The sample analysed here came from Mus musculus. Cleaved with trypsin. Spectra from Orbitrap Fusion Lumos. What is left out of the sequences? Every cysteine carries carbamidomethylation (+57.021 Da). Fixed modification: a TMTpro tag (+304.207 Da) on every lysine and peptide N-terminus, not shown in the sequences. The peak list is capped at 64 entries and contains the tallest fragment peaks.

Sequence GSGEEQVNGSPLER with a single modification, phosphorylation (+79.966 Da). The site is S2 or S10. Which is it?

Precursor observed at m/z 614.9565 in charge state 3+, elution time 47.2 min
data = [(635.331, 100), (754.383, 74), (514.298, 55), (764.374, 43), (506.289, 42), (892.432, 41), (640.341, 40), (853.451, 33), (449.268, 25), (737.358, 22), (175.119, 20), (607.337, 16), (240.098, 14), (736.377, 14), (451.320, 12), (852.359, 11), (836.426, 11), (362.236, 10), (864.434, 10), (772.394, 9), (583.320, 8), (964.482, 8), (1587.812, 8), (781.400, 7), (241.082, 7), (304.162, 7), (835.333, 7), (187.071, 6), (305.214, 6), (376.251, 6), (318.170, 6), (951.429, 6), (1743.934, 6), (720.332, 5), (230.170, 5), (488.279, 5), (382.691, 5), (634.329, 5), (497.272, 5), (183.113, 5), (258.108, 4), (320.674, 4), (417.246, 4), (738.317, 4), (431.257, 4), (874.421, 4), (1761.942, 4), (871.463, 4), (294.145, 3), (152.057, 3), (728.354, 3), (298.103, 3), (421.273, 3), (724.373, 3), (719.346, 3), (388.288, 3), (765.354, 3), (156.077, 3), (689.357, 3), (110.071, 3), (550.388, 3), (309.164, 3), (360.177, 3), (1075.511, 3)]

The ions b3 at 506.289, b4 at 635.331 and b5 at 764.374 fit S10 and not S2. Site assignment: S10 (GSGEEQVNGS(+79.97)PLER).

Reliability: 99%
Peak labels:
y1 175.12
int(GE) 187.07
int(EQ-H2O) 240.10
int(EQ) 258.11
y2 304.16
whole tag 305.21
y6-H3PO4^2 320.67
b1 362.24
y3 417.25
a2 421.27
b2-H2O 431.26
b2 449.27
b3-H2O 488.28
y4-NH3 497.27
b3 506.29
y4 514.30
y5-H3PO4 583.32
a4 607.34
b4 635.33
y6-H3PO4 640.34
a5 736.38
y6 738.32
y7-H3PO4 754.38
b5 764.37
y7-NH3 835.33
y7 852.36
y8-H3PO4 853.45
a6 864.43
b6-H2O 874.42
b6 892.43
y8 951.43